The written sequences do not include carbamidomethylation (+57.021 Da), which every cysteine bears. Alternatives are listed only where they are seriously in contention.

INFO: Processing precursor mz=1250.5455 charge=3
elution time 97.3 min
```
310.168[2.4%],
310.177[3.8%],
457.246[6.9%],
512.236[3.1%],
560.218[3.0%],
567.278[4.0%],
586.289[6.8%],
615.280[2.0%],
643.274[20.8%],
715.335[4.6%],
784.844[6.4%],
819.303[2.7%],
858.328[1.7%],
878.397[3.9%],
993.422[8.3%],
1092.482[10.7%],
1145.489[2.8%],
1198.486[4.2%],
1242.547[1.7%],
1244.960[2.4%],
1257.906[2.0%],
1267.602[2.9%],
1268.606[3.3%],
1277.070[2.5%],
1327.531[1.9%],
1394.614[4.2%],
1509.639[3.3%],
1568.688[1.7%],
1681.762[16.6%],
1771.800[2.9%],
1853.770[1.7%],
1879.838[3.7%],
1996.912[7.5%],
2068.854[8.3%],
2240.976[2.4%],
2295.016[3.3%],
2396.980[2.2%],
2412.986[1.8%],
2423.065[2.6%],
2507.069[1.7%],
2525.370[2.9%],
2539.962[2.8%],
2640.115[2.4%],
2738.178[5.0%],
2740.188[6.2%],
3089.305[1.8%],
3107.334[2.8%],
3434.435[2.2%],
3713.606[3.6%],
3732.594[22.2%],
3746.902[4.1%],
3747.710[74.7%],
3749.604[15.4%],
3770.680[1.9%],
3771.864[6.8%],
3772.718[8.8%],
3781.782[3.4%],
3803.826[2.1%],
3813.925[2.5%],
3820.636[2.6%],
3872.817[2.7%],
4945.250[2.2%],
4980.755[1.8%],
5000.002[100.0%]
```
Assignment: ALDPDMPDDEVEQIISEVDEDGSGTVDYEEFYK
Assignment confidence: confident
Monoisotopic mass: 3748.5986 Da
Precursor error: +4.3 ppm
Intensity explained: 35%
Cleavages seen: 17 of 32
Measured neutral mass: 3748.615 Da
Order taken from the database: A1-D5, P7-V11, S16-V18, D19-E20, G22-T25, Y32-K33
Annotated peaks: 310.177 = y2, 457.246 = y3, 586.289 = y4, 715.335 = y5, 878.397 = y6, 993.422 = y7, 1092.482 = y8, 1394.614 = y12, 1509.639 = y13, 2068.854 = y18, 2295.016 = y20, 2423.065 = y21, 3107.334 = y27, 512.236 = b5, 643.274 = b6, 1198.486 = b11, 1327.531 = b12, 1568.688 = b14, 1681.762 = b15, 1996.912 = b18, 2240.976 = b20, 3089.305 = y27-H2O, 1879.838 = b17-H2O, 2640.115 = b25-H2O, 2740.188 = b26-NH3, 615.280 = a6, 3749.604 = parent

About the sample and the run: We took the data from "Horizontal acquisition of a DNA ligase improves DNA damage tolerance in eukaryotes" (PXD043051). Taxon: Adineta vaga. Experimental condition: material: whole animal soluble protein extract. Digestion: trypsin. The peptides were measured on timsTOF Pro.